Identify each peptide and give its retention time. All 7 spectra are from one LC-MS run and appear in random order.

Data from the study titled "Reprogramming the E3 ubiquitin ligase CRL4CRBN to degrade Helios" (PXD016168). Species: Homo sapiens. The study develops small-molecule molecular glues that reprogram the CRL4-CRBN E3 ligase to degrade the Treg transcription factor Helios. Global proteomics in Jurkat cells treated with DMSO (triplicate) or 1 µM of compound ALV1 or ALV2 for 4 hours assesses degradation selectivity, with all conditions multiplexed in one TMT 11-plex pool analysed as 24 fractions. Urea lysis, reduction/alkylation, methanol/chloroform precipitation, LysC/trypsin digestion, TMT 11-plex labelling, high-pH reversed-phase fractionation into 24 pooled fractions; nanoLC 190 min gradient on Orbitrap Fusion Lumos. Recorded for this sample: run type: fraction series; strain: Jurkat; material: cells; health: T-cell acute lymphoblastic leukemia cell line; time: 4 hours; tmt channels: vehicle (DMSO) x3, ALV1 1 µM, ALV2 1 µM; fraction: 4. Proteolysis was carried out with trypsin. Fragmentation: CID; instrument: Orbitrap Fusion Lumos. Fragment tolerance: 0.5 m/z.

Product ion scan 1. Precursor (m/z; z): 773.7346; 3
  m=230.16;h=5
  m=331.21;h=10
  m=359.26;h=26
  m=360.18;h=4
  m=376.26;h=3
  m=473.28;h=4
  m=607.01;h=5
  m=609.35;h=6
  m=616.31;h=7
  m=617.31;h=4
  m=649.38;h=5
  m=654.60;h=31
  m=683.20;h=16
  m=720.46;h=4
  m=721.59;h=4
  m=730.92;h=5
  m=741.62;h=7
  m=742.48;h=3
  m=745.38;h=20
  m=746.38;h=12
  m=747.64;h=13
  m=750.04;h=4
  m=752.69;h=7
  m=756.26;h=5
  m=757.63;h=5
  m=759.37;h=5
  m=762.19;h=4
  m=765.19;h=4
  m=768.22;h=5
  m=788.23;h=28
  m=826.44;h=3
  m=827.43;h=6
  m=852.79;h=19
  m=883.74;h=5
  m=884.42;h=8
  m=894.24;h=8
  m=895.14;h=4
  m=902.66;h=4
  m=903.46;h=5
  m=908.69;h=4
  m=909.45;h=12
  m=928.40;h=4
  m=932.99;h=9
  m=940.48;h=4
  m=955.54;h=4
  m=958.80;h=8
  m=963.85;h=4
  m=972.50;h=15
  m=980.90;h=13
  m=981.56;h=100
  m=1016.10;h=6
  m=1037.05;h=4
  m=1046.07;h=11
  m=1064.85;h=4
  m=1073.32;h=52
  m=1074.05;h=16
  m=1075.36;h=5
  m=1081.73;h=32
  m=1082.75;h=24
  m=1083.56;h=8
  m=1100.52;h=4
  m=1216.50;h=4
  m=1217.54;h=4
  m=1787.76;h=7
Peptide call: [TMT6plex]-EPPGSEEFK[TMT6plex]DEIVNDR
Posterior probability: 0.99
Peak identities: 331.21 (a1) | 359.26 (b1) | 360.18 (b1 isotope) | 609.35 (y8^2) | 616.31 (y5) | 654.60 (y15^3) | 683.20 (y9^2) | 721.59 (b9-H2O^2) | 745.38 (y6) | 746.38 (y6 isotope) | 747.64 (y10^2) | 788.23 (b10^2) | 826.44 (b6) | 852.79 (b11^2) | 909.45 (b12^2) | 955.54 (b7) | 958.80 (b13^2) | 980.90 (y15^2) | 1073.32 (b15^2) | 1217.54 (y8)
Recorded at 74.5 min

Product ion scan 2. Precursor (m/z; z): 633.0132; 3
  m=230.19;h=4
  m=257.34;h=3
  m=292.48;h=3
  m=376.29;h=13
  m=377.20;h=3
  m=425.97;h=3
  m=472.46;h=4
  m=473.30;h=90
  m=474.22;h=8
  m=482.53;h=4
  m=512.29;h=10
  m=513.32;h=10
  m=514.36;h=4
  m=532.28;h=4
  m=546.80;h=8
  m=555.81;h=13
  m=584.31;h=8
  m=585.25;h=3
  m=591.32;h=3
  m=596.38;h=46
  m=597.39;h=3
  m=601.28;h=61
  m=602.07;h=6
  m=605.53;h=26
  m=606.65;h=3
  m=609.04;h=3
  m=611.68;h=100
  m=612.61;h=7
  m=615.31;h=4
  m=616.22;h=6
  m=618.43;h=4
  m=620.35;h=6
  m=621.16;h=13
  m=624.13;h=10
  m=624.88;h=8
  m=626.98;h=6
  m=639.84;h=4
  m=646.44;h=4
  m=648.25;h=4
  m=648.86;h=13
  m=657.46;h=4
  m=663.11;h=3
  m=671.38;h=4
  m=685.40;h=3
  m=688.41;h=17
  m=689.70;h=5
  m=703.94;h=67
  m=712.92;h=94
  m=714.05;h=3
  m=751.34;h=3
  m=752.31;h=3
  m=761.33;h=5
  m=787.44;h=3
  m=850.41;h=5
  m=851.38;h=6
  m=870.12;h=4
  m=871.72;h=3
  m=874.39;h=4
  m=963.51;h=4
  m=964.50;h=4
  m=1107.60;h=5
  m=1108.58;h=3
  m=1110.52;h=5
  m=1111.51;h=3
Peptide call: [TMT6plex]-THSASFYSVSQPK[TMT6plex]
Posterior probability: 0.99
Peak identities: 376.29 (y1) | 377.20 (y1 isotope) | 473.30 (y2) | 474.22 (y2 isotope) | 512.29 (b7^2) | 546.80 (b8-H2O^2) | 555.81 (b8^2) | 584.31 (y3-NH3 or y8-NH3^2) | 596.38 (b9-H2O^2) | 601.28 (y3) | 605.53 (b9^2) | 648.86 (b10^2) | 671.38 (y4-NH3) | 685.40 (a5) | 688.41 (y4) | 703.94 (b11-H2O^2) | 712.92 (b11^2) | 761.33 (b12^2) | 787.44 (y5) | 1110.52 (b8) | 1111.51 (b8 isotope)
Recorded at 37.8 min

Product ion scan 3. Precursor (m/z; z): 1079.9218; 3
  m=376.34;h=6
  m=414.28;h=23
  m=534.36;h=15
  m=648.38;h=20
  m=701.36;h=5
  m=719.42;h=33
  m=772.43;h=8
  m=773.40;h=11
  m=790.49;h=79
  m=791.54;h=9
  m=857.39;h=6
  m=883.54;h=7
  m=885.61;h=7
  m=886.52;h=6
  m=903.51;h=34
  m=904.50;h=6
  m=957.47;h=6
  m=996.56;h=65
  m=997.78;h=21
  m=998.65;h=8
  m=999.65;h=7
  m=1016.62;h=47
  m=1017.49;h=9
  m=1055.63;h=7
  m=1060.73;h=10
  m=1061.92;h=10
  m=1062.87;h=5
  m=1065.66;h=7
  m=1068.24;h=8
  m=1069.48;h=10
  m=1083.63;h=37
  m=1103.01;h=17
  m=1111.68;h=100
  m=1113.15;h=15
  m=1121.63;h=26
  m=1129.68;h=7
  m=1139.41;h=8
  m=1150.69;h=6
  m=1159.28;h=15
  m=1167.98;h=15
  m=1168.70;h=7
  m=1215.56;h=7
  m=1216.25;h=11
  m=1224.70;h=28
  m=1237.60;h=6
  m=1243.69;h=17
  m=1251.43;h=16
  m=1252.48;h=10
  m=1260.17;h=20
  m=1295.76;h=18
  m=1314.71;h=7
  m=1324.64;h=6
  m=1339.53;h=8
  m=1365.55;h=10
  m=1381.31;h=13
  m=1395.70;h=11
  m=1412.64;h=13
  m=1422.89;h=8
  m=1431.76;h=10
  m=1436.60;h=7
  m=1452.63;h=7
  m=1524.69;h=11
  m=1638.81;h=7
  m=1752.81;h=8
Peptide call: [TMT6plex]-LAPPSSTLSPGSAENNGNANILIAANGTK[TMT6plex]
Posterior probability: 0.99
Peak identities: 376.34 (y1) | 414.28 (b2) | 534.36 (y3) | 648.38 (y4) | 701.36 (y5-H2O) | 719.42 (y5) | 772.43 (y6-H2O) | 773.40 (y6-NH3) | 790.49 (y6) | 791.54 (y6 isotope) | 857.39 (y15^2) | 883.54 (b7) | 885.61 (y7-H2O) | 903.51 (y7) | 904.50 (y7 isotope) | 957.47 (y17^2) | 996.56 (b8) | 1016.62 (y8) | 1017.49 (y8 isotope) | 1065.66 (b9-H2O) | 1083.63 (b9) | 1103.01 (b21-H2O^2 or b21-NH3^2) | 1111.68 (b21^2) | 1121.63 (y21^2) | 1129.68 (y9) | 1159.28 (b22-H2O^2) | 1167.98 (b22^2) | 1215.56 (b23-H2O^2) | 1224.70 (b23^2) | 1237.60 (b11) | 1243.69 (y10) | 1251.43 (b24-H2O^2) | 1260.17 (b24^2) | 1295.76 (b25^2) | 1314.71 (y11) | 1324.64 (b12) | 1381.31 (b27^2) | 1395.70 (b13) | 1412.64 (y27^2) | 1422.89 (b28-H2O^2) | 1431.76 (b28^2) | 1524.69 (b14) | 1638.81 (b15) | 1752.81 (b16)
Recorded at 148.5 min

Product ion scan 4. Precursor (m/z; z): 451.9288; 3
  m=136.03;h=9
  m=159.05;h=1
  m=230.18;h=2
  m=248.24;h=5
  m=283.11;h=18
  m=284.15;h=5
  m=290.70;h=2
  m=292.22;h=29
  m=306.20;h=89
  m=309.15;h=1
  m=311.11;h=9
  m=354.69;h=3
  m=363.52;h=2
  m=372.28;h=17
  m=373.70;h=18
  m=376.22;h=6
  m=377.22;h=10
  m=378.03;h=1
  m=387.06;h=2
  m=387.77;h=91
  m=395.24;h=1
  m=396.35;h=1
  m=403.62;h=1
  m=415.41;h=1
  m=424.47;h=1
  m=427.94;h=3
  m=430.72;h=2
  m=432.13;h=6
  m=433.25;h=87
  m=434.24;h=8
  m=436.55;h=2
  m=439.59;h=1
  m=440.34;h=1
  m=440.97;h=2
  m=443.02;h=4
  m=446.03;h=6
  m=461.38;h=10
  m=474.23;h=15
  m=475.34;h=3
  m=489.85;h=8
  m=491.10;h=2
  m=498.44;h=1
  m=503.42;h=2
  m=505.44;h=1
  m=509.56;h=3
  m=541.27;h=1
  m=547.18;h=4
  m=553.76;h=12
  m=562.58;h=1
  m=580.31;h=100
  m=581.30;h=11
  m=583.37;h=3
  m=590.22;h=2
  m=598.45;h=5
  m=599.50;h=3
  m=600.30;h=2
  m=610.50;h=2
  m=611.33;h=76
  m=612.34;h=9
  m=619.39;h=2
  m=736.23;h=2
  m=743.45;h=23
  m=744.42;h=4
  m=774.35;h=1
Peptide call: [TMT6plex]-FPHYFGK[TMT6plex]
Posterior probability: 0.99
Peak identities: 136.03 (imm(Y)) | 290.70 (y3^2) | 306.20 (b3^2) | 372.28 (y4^2) | 376.22 (y1) | 377.22 (b1) | 378.03 (b1 isotope) | 387.77 (b4^2) | 433.25 (y2) | 434.24 (y2 isotope) | 461.38 (b5^2) | 474.23 (b2) | 475.34 (b2 isotope) | 580.31 (y3) | 581.30 (y3 isotope) | 583.37 (a3) | 611.33 (b3) | 612.34 (b3 isotope) | 743.45 (y4) | 744.42 (y4 isotope) | 774.35 (b4)
Recorded at 74.3 min

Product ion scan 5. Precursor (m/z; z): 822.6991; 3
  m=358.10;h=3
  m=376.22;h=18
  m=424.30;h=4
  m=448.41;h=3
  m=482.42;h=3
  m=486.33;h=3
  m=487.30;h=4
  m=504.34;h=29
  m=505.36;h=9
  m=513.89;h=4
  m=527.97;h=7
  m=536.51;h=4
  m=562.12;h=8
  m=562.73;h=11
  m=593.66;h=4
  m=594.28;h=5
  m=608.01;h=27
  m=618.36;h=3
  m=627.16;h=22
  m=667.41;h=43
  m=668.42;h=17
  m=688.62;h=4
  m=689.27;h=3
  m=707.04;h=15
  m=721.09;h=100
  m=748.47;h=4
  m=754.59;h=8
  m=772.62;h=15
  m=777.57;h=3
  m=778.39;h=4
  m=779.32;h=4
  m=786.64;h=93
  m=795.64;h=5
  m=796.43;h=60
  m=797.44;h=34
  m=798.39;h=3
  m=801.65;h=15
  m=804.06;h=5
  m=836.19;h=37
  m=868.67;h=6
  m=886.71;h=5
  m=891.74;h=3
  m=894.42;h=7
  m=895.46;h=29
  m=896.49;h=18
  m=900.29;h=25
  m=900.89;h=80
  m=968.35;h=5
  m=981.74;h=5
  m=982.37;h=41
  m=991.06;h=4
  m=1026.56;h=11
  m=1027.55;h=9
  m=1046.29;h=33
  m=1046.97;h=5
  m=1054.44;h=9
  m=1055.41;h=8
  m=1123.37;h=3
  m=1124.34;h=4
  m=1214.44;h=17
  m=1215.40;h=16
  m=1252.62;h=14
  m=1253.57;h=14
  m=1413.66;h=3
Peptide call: [TMT6plex]-GHM[Oxidation]C[Carbamidomethyl]YC[Carbamidomethyl]C[Carbamidomethyl]PEMVEYQK[TMT6plex]
Posterior probability: 0.99
Peak identities: 376.22 (y1) | 424.30 (b2) | 448.41 (y5^2) | 486.33 (y2-H2O) | 487.30 (y2-NH3) | 504.34 (y2) | 505.36 (y2 isotope) | 513.89 (y6^2) | 608.01 (b7^2) | 627.16 (y8^2) | 667.41 (y3) | 668.42 (y3 isotope) | 707.04 (y9^2) | 721.09 (b9^2) | 786.64 (b10^2 or y10^2) | 796.43 (y4) | 797.44 (y4 isotope) | 836.19 (b11^2) | 868.67 (y11^2) | 894.42 (b5) | 895.46 (y5) | 896.49 (y5 isotope) | 900.29 (b12^2) | 982.37 (b13^2) | 1026.56 (y6) | 1027.55 (y6 isotope) | 1046.29 (b14^2) | 1054.44 (b6) | 1214.44 (b7) | 1252.62 (y8)
Recorded at 48.1 min

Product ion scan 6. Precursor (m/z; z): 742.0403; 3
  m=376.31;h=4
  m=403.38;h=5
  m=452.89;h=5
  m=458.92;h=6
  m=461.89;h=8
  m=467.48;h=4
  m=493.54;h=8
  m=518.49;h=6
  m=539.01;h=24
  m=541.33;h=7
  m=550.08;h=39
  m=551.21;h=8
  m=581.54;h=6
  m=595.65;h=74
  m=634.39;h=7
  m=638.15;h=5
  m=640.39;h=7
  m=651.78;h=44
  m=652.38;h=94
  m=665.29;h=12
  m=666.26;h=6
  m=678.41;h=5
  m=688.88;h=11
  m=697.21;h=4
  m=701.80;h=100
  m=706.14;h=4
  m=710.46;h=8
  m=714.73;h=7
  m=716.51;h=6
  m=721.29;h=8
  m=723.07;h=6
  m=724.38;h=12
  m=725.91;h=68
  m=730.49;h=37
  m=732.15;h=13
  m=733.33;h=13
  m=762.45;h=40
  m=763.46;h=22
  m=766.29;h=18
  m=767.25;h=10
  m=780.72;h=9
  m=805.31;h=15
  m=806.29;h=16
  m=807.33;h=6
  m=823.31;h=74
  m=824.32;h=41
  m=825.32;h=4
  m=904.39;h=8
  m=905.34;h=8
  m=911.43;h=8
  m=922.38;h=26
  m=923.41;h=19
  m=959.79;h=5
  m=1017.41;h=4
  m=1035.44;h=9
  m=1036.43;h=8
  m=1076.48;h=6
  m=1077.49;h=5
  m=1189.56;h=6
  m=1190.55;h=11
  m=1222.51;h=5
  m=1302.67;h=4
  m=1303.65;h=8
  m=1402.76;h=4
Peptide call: [TMT6plex]-YLQQPGC[Carbamidomethyl]LLVGTNM[Oxidation]DNR
Posterior probability: 0.99
Peak identities: 461.89 (y8^2) | 518.49 (y9^2) | 539.01 (b7^2) | 595.65 (b8^2) | 634.39 (b3) | 651.78 (b9^2) | 665.29 (y5) | 666.26 (y5 isotope) | 701.80 (b10^2) | 732.15 (y13^2) | 762.45 (b4) | 763.46 (b4 isotope) | 766.29 (y6) | 767.25 (y6 isotope) | 780.72 (b12^2) | 805.31 (y7-H2O) | 806.29 (y7-NH3) | 807.33 (y7-NH3 isotope) | 823.31 (y7) | 824.32 (y7 isotope) | 904.39 (y8-H2O) | 911.43 (b14^2) | 922.38 (y8) | 923.41 (y8 isotope) | 1017.41 (y9-H2O) | 1035.44 (y9) | 1036.43 (y9 isotope) | 1076.48 (b7) | 1077.49 (b7 isotope) | 1189.56 (b8) | 1302.67 (b9)
Recorded at 101.9 min

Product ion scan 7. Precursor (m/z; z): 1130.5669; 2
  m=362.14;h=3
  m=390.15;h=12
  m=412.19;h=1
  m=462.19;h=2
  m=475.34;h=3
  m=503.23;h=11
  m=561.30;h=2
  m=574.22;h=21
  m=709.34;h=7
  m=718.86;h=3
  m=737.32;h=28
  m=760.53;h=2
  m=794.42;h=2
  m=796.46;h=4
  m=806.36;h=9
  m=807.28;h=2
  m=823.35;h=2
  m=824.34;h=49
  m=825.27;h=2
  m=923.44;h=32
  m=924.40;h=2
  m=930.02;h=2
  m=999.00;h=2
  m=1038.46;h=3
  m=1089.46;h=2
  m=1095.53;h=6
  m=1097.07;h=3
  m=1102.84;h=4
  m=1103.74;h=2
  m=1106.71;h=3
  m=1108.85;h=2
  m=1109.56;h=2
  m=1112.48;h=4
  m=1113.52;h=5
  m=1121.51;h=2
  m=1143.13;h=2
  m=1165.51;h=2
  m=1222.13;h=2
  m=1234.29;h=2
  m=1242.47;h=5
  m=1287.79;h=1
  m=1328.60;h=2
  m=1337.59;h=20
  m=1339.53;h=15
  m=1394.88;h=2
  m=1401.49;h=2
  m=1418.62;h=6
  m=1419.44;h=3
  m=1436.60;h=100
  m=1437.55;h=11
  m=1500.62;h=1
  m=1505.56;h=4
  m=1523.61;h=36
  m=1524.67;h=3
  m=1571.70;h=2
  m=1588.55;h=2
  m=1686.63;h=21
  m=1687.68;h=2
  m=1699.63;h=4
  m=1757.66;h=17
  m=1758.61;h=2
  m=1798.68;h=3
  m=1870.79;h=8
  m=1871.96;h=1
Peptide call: [TMT6plex]-C[Carbamidomethyl]IAYSPPFGDYAQVSSLR
Posterior probability: 0.99
Peak identities: 362.14 (a1) | 390.15 (b1) | 462.19 (y4) | 475.34 (a2) | 503.23 (b2) | 561.30 (y5) | 574.22 (b3) | 709.34 (a4) | 718.86 (y13^2) | 737.32 (b4) | 796.46 (a5) | 806.36 (b5-H2O) | 807.28 (b5-H2O isotope) | 824.34 (b5) | 825.27 (b5 isotope) | 923.44 (y8) | 924.40 (y8 isotope) | 1038.46 (y9) | 1095.53 (y10) | 1165.51 (b8) | 1242.47 (y11) | 1337.59 (b10) | 1339.53 (y12) | 1418.62 (y13-H2O) | 1419.44 (y13-H2O isotope) | 1436.60 (y13) | 1437.55 (y13 isotope) | 1500.62 (b11) | 1505.56 (y14-H2O) | 1523.61 (y14) | 1524.67 (y14 isotope) | 1571.70 (b12) | 1686.63 (y15) | 1687.68 (y15 isotope) | 1699.63 (b13) | 1757.66 (y16) | 1758.61 (y16 isotope) | 1798.68 (b14) | 1870.79 (y17) | 1871.96 (y17 isotope)
Recorded at 157.4 min